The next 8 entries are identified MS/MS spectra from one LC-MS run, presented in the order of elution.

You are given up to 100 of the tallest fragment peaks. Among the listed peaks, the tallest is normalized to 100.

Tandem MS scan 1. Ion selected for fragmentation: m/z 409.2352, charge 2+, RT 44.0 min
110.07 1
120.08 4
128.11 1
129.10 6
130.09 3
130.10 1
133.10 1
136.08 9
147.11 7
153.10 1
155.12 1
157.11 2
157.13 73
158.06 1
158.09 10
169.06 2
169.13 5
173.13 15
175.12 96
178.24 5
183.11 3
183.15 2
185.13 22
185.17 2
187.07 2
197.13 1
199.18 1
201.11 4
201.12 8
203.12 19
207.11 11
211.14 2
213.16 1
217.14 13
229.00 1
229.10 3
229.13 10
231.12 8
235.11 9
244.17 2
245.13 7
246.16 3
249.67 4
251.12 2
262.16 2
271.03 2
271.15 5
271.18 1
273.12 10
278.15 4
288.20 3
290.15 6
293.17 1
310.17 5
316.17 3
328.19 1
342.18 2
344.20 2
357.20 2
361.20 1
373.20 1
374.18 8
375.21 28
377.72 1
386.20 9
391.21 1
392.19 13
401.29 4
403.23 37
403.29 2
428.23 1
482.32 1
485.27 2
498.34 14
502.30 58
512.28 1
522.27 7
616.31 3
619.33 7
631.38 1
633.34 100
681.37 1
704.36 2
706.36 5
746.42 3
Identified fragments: {"175.12": "y1", "290.15": "y2", "403.23": "y3", "502.30": "y4", "633.34": "y5", "746.42": "y6", "185.13": "b2", "316.17": "b3", "157.11": "y1-18", "158.09": "y1-17", "273.12": "y2-17", "386.20": "y3-17", "485.27": "y4-17", "616.31": "y5-17", "157.13": "a2", "185.17": "internal VL-28", "203.12": "internal MV-28", "213.16": "internal VL", "217.14": "internal LM-28", "231.12": "internal MV", "245.13": "internal LM", "328.19": "internal VLD"}
Candidates:
1. ALMVLDR: 99%
Elemental formula: C35H64N10O10S | Theoretical neutral mass: 816.4528 Da | Order not fixed by the main ion series: none
Probable co-eluting peptide: ISPFPMK, 2+, precursor 410.23. Ions: y1 147.11, b2 201.12, y2 278.15, y3 375.21, y4 522.27, y5 619.33, y6 706.36

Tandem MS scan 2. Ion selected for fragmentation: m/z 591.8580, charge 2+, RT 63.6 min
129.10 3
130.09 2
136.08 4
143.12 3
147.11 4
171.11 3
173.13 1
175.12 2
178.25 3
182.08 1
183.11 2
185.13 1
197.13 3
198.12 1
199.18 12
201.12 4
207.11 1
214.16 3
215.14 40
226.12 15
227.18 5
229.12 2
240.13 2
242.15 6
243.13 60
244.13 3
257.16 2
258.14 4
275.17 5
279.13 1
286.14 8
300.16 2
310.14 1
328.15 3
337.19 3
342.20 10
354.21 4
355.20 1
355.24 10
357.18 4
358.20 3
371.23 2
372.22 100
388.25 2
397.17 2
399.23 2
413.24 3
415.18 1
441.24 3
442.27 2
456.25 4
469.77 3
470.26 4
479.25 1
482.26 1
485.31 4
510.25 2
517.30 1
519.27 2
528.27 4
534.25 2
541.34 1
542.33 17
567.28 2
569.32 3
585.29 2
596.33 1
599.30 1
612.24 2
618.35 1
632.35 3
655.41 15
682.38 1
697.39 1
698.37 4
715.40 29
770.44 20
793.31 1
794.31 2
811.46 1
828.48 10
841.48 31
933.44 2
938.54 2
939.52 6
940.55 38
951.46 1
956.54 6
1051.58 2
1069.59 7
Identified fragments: {"147.11": "y1", "275.17": "y2", "388.25": "y3", "517.30": "y4", "618.35": "y5", "715.40": "y6", "358.20": "y6(2+)", "828.48": "y7", "956.54": "y8", "227.18": "b2", "355.24": "b3", "129.10": "y1-18", "130.09": "y1-17", "257.16": "y2-18", "258.14": "y2-17", "371.23": "y3-17", "697.39": "y6-18", "698.37": "y6-17", "811.46": "y7-17", "938.54": "y8-18", "939.52": "y8-17", "469.77": "y8-18(2+)", "470.26": "y8-17(2+)", "199.18": "a2"}
Candidates:
1. LLQLPTEIQK: 99%
Elemental formula: C54H95N13O16 | Theoretical neutral mass: 1181.7020 Da | Order not fixed by the main ion series: none
Probable co-eluting peptide: LEVADIGIPQK, 2+, precursor 591.84. Ions: b2 243.13, b3 342.20, y3 372.22, b4 413.24, y4 485.31, b5 528.27, y5 542.33, y6 655.41, y7 770.44, y8 841.48, y9 940.55, y10 1069.59

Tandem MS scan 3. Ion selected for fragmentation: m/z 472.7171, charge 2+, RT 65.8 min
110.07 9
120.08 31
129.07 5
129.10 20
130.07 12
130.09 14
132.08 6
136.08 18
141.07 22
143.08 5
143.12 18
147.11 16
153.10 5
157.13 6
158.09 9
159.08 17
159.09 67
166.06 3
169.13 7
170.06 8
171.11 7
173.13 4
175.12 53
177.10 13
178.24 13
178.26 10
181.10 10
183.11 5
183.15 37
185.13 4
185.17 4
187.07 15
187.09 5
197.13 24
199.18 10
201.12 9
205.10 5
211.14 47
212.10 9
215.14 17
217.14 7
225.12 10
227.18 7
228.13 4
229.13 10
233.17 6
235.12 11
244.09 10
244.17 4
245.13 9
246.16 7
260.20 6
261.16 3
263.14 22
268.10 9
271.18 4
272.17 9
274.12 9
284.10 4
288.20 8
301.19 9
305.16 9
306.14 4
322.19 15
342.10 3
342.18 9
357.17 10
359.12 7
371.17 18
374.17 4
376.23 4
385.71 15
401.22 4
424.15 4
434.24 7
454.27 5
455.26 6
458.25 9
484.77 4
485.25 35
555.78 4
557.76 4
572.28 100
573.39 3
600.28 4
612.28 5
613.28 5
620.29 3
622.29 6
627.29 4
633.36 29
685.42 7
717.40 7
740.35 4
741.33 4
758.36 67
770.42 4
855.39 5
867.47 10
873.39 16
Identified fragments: {"175.12": "y1", "322.19": "y2", "485.25": "y3", "572.28": "y4", "758.36": "y5", "873.39": "y6", "187.07": "b2", "158.09": "y1-17", "305.16": "y2-17", "740.35": "y5-18", "741.33": "y5-17", "371.17": "y5-17(2+)", "855.39": "y6-18", "159.08": "a2", "120.08": "imm F", "136.08": "imm Y", "159.09": "imm W"}
Candidates:
1. ADWSYFR: 99%
Elemental formula: C45H57N11O12 | Theoretical neutral mass: 943.4188 Da | Order not fixed by the main ion series: none

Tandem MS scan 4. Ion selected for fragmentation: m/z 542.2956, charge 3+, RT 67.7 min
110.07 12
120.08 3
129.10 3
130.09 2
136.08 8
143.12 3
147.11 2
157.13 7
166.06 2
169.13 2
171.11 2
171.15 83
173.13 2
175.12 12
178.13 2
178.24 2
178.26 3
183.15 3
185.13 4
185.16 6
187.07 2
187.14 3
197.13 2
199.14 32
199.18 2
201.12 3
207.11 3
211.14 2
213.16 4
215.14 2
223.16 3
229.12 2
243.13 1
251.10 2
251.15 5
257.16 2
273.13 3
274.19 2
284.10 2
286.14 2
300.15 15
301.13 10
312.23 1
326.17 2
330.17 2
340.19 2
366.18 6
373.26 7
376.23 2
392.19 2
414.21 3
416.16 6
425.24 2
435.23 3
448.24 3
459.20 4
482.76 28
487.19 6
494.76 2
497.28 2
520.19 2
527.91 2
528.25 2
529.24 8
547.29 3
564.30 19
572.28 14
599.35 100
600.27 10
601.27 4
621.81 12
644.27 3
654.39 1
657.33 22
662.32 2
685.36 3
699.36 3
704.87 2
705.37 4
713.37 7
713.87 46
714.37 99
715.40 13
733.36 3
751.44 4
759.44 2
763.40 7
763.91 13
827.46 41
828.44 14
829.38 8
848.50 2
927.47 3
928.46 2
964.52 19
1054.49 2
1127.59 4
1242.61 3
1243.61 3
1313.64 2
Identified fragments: {"175.12": "y1", "274.19": "y2", "373.26": "y3", "599.35": "y5", "714.37": "y6", "827.46": "y7", "964.52": "y8", "482.76": "y8(2+)", "1127.59": "y9", "564.30": "y9(2+)", "1242.61": "y10", "621.81": "y10(2+)", "1313.64": "y11", "657.33": "y11(2+)", "713.87": "y12(2+)", "763.40": "y13(2+)", "199.14": "b2", "312.23": "b3", "257.16": "y2-17", "704.87": "y12-18(2+)", "171.15": "a2", "157.13": "internal LA-28", "185.13": "internal LA", "185.16": "internal VL-28", "187.07": "internal AD", "201.12": "internal LD-28", "213.16": "internal VL", "223.16": "internal HL-28", "229.12": "internal LD", "251.15": "internal HL", "273.13": "internal YH-28", "300.15": "internal LAD", "301.13": "internal YH", "326.17": "internal LDP", "366.18": "internal HLD", "414.21": "internal YHL", "416.16": "internal DYH", "425.24": "internal PEVV", "487.19": "internal ADYH", "529.24": "internal DYHL", "110.07": "imm H", "136.08": "imm Y", "705.37": "y12-18(2+)+i", "763.91": "y13(2+)+i", "1243.61": "y10+i"}
Candidates:
1. VVLADYHLDPEVVR: 99%
Elemental formula: C74H117N19O22 | Theoretical neutral mass: 1623.8621 Da | Order not fixed by the main ion series: P10-E11

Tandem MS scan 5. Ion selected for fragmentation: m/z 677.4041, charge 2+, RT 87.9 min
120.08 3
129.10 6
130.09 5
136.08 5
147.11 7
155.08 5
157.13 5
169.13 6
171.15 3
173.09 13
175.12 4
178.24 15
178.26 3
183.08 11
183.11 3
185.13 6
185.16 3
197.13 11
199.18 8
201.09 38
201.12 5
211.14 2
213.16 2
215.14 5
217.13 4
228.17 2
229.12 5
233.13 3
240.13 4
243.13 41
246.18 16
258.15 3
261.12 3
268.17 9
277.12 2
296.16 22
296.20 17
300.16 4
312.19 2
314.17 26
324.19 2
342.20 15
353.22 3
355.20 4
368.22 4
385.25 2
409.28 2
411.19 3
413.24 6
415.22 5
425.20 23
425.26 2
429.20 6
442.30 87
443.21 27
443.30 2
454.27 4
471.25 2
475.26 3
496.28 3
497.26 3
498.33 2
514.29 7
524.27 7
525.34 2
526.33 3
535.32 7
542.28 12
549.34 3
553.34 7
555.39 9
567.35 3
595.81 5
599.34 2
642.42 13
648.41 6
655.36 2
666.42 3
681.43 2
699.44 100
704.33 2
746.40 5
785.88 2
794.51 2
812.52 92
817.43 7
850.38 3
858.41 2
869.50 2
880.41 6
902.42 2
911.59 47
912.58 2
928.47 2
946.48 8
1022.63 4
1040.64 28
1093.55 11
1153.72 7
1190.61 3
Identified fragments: {"147.11": "y1", "246.18": "y2", "442.30": "y4", "555.39": "y5", "642.42": "y6", "699.44": "y7", "812.52": "y8", "911.59": "y9", "1040.64": "y10", "1153.72": "y11", "201.09": "b2", "314.17": "b3", "443.21": "b4", "542.28": "b5", "129.10": "y1-18", "130.09": "y1-17", "228.17": "y2-18", "681.43": "y7-18", "794.51": "y8-18", "1022.63": "y10-18", "183.08": "b2-18", "296.16": "b3-18", "425.20": "b4-18", "524.27": "b5-18", "173.09": "a2", "415.22": "a4", "514.29": "a5", "157.13": "internal AL-28", "169.13": "internal PV-28", "183.11": "internal SL-18", "185.13": "internal AL", "197.13": "internal PV", "201.12": "internal SL", "211.14": "internal LP", "213.16": "internal VL", "215.14": "internal LE-28", "229.12": "internal EV", "240.13": "internal LGS-18", "243.13": "internal LE", "258.15": "internal LGS", "296.20": "internal PVV", "324.19": "internal LEV-18", "342.20": "internal LEV", "355.20": "internal GSLP", "409.28": "internal LPVV", "413.24": "internal ALEV"}
Candidates:
1. EALEVLGSLPVVK: 99%
Elemental formula: C62H108N14O19 | Theoretical neutral mass: 1352.7915 Da | Order not fixed by the main ion series: E1-A2, P10-V11

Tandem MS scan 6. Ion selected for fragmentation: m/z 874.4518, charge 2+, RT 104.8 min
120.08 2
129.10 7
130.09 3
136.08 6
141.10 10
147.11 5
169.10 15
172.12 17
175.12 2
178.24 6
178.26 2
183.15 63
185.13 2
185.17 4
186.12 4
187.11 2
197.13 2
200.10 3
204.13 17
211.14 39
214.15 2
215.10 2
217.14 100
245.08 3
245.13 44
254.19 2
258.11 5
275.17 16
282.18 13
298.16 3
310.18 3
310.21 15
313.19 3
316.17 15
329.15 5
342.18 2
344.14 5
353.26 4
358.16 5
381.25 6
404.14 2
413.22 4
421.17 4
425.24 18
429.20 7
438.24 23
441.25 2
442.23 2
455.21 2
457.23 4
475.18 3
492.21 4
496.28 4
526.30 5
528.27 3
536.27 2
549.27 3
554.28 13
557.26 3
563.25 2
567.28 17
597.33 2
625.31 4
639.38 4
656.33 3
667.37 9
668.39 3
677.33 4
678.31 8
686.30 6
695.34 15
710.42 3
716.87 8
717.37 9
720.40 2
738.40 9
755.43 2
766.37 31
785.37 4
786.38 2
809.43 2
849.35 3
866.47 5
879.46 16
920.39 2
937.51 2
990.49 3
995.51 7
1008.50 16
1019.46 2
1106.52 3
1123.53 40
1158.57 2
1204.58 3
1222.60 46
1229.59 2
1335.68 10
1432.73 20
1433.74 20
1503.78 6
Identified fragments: {"147.11": "y1", "204.13": "y2", "275.17": "y3", "438.24": "y4", "567.28": "y5", "695.34": "y6", "766.37": "y7", "879.46": "y8", "1008.50": "y9", "1123.53": "y10", "1222.60": "y11", "1335.68": "y12", "1432.73": "y13", "716.87": "y13(2+)", "1503.78": "y14", "245.13": "b2", "316.17": "b3", "413.22": "b4", "129.10": "y1-18", "130.09": "y1-17", "186.12": "y2-18", "187.11": "y2-17", "549.27": "y5-18", "677.33": "y6-18", "678.31": "y6-17", "990.49": "y9-18", "1204.58": "y11-18", "298.16": "b3-18", "217.14": "a2", "141.10": "internal AP-28", "169.10": "internal AP", "183.15": "internal PI-28", "185.13": "internal IA", "200.10": "internal AQ", "211.14": "internal PI", "215.10": "internal VD", "245.08": "internal DE", "258.11": "internal QE", "282.18": "internal IAP", "310.21": "internal PIV", "313.19": "internal LAQ", "329.15": "internal AQE", "344.14": "internal VDE", "358.16": "internal DEL", "381.25": "internal APIV", "421.17": "internal QEY", "425.24": "internal PIVD", "429.20": "internal DELA", "442.23": "internal ELAQ", "457.23": "internal IVDE", "492.21": "internal AQEY", "554.28": "internal PIVDE", "667.37": "internal PIVDEL", "136.08": "imm Y", "717.37": "y13(2+)+i", "1433.74": "y13+i"}
Candidates:
1. MIAPIVDELAQEYAGK: 99%
Elemental formula: C78H126N18O25S | Theoretical neutral mass: 1746.8862 Da | Order not fixed by the main ion series: M1-I2

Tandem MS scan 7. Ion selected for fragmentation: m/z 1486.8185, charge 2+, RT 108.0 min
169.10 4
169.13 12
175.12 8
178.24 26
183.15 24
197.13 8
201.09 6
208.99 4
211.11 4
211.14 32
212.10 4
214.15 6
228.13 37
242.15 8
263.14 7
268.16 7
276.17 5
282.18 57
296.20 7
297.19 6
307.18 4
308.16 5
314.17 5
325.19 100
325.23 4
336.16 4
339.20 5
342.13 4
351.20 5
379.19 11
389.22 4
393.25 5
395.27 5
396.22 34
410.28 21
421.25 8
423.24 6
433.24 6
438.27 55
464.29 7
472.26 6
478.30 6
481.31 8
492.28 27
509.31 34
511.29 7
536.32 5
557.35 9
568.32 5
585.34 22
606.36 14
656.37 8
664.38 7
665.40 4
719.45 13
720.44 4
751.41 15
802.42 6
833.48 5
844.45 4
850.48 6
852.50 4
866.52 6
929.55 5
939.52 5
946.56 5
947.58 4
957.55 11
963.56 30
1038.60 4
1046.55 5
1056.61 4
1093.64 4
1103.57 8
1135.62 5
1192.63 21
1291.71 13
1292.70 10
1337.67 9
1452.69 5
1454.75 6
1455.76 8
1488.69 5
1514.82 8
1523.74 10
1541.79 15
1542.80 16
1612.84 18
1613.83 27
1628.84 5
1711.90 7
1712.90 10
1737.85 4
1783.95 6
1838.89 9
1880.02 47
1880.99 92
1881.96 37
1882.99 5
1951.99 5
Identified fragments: {"175.12": "y1", "276.17": "y2", "423.24": "y3", "536.32": "y4", "664.38": "y6", "751.41": "y7", "850.48": "y8", "963.56": "y9", "1135.62": "y11", "1192.63": "y12", "1291.71": "y13", "1454.75": "y14", "1541.79": "y15", "1612.84": "y16", "1711.90": "y17", "1880.02": "y19", "228.13": "b2", "325.19": "b3", "438.27": "b4", "509.31": "b5", "606.36": "b6", "833.48": "b8", "946.56": "b9", "1093.64": "b10", "211.11": "b2-17", "307.18": "b3-18", "308.16": "b3-17", "421.25": "b4-17", "492.28": "b5-17", "929.55": "b9-17", "297.19": "a3", "410.28": "a4", "481.31": "a5", "169.10": "internal AP", "169.13": "internal PV-28", "183.15": "internal PL-28", "197.13": "internal PV", "211.14": "internal PL", "212.10": "internal NP", "214.15": "internal QI-28", "242.15": "internal QI", "263.14": "internal YV", "268.16": "internal APV", "282.18": "internal PLA", "339.20": "internal PAVA", "389.22": "internal QIF", "396.22": "internal NPLA", "433.24": "internal ALFT", "478.30": "internal PLAPV", "585.34": "internal PVQIF", "1455.76": "y14+i", "1542.80": "y15+i", "1613.83": "y16+i", "1712.90": "y17+i"}
Candidates:
1. INPLAPVQIFPAVASYVGGDIVSGALFTR: 99%
Elemental formula: C139H218N34O38 | Theoretical neutral mass: 2971.6171 Da | Order not fixed by the main ion series: I1-N2, V7-Q8, P11-A12, G19-D20, G24-A25

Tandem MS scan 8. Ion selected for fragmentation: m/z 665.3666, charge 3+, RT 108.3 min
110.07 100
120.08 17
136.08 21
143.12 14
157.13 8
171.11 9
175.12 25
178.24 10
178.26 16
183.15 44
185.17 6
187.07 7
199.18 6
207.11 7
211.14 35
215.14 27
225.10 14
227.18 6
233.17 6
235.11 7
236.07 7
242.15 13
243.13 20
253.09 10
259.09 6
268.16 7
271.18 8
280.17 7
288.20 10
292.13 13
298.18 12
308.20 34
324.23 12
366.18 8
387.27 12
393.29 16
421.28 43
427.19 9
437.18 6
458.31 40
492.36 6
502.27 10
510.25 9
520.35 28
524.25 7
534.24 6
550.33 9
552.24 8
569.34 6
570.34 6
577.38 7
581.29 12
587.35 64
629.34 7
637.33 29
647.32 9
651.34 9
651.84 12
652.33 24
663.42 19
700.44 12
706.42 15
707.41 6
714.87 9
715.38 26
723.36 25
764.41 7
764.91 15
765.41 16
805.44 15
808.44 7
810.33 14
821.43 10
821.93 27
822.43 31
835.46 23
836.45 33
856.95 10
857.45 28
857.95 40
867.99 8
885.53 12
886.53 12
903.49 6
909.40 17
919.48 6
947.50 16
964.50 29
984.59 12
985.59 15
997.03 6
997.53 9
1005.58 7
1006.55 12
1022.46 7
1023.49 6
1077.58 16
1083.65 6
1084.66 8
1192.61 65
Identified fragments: {"175.12": "y1", "510.25": "y4", "581.29": "y5", "652.33": "y6", "723.36": "y7", "836.45": "y8", "1006.55": "y10", "1077.58": "y11", "171.11": "b2", "242.15": "b3", "903.49": "y19-18(2+)", "143.12": "a2", "120.08": "imm F", "136.08": "imm Y"}
Candidates:
1. GIAYVATAGLAGILAAAFGMR: 99%
Elemental formula: C91H148N24O24S | Theoretical neutral mass: 1993.0819 Da | Order not fixed by the main ion series: G1-I2, Y4-L10, G12-I13, F18-M20

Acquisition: The sample under study is from Moorella thermoacetica ATCC 39073. Sample details: strain: ATCC 39073. The enzyme used for digestion was trypsin. Note that the data were acquired on Orbitrap Fusion Lumos with HCD fragmentation.